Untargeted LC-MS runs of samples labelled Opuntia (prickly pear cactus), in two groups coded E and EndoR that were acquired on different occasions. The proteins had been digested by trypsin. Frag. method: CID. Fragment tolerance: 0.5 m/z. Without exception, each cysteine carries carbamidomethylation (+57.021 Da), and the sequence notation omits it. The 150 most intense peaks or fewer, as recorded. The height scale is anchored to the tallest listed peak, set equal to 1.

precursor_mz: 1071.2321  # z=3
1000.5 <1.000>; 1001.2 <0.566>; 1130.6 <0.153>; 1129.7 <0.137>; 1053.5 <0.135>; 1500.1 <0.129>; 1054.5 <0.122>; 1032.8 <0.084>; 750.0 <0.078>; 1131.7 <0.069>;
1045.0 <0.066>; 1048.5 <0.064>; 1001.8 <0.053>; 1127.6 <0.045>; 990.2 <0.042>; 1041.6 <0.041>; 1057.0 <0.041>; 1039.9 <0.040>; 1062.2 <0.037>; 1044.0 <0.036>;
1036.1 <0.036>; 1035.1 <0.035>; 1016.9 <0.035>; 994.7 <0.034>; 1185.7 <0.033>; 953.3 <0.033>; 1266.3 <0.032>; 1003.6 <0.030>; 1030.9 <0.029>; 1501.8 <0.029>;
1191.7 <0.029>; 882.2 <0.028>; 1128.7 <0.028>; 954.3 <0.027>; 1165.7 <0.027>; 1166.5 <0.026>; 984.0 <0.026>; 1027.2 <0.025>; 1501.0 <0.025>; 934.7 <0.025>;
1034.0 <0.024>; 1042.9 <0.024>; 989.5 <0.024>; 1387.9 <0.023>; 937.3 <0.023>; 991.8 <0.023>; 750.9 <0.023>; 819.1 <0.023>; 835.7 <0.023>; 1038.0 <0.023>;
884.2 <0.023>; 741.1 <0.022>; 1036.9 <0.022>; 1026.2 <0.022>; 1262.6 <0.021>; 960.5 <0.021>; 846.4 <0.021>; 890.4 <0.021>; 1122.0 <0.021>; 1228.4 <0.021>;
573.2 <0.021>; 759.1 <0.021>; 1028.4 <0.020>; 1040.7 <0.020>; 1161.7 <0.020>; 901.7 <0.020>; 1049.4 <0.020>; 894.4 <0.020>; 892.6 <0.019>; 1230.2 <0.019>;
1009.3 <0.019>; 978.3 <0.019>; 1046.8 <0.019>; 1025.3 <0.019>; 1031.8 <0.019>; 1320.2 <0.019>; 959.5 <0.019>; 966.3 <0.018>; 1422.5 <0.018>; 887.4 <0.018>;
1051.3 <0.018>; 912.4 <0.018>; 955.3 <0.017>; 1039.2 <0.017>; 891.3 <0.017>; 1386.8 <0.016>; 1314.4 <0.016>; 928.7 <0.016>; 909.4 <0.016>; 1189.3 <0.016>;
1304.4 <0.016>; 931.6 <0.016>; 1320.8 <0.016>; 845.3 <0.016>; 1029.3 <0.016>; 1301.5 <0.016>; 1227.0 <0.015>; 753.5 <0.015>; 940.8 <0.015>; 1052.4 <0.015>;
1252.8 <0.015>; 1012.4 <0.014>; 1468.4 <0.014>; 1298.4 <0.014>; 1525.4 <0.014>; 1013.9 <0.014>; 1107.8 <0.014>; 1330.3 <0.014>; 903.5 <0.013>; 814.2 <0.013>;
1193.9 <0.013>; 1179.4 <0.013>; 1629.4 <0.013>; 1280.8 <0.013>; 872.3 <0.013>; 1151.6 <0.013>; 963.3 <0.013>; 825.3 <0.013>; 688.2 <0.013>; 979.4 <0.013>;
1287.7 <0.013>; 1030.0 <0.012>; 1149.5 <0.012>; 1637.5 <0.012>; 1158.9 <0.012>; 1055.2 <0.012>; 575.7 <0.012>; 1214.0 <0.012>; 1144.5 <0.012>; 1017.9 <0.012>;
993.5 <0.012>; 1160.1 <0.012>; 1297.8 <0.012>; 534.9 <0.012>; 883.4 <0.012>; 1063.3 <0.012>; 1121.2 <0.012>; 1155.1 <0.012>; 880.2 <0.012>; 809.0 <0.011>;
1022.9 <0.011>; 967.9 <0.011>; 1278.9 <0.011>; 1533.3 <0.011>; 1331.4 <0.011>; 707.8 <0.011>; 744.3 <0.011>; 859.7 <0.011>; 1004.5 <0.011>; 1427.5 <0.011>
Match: no reliable match
Observed mass: 3210.674 Da